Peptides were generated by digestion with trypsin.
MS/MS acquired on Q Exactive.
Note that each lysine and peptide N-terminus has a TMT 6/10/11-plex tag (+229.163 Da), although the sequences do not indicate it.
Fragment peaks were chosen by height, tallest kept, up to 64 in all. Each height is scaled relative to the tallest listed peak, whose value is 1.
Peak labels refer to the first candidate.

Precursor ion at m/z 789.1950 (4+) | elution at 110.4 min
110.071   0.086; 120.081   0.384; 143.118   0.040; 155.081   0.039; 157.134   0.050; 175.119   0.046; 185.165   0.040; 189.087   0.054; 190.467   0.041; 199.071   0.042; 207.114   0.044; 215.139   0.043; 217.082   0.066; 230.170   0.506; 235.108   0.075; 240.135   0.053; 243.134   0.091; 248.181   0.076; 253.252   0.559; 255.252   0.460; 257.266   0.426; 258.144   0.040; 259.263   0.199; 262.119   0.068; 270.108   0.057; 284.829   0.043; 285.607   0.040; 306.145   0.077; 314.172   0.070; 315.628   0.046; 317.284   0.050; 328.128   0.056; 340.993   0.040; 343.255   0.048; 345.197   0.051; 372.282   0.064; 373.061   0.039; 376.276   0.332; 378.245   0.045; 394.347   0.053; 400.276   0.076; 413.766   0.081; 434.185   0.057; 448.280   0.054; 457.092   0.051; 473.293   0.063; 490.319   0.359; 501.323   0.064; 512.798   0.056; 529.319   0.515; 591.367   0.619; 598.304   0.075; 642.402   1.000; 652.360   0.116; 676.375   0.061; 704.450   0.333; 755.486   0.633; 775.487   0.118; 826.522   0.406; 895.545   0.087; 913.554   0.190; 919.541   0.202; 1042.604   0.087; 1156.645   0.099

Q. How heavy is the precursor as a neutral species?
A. In daltons, 3152.751, from (m/z − 1.00728) × 4.

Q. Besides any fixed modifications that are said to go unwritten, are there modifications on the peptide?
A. None.

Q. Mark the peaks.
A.
120.081	imm(F)
189.087	internal-TS
199.071	internal-SE-H2O
207.114	internal-SF-CO
215.139	internal-LT
217.082	internal-SE
230.170	tag ion
235.108	internal-SF
240.135	internal-LGS-H2O
243.134	internal-IE
258.144	internal-LGS
262.119	internal-NF
306.145	internal-SFA
314.172	internal-IEA
372.282	a2
376.276	y1
400.276	b2
473.293	y2-NH3
490.319	y2
501.323	a3
529.319	b3
591.367	y3
642.402	b4
704.450	y4
755.486	b5
775.487	y5
826.522	b6
895.545	b7-H2O
913.554	b7
919.541	y7
1042.604	b8
1156.645	b9

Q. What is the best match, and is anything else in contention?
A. GIELIASENFTSFAVIEALGSALTNK
Probability: 0.99

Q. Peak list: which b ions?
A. b2, b3, b4, b5, b6, b7, b8 and b9.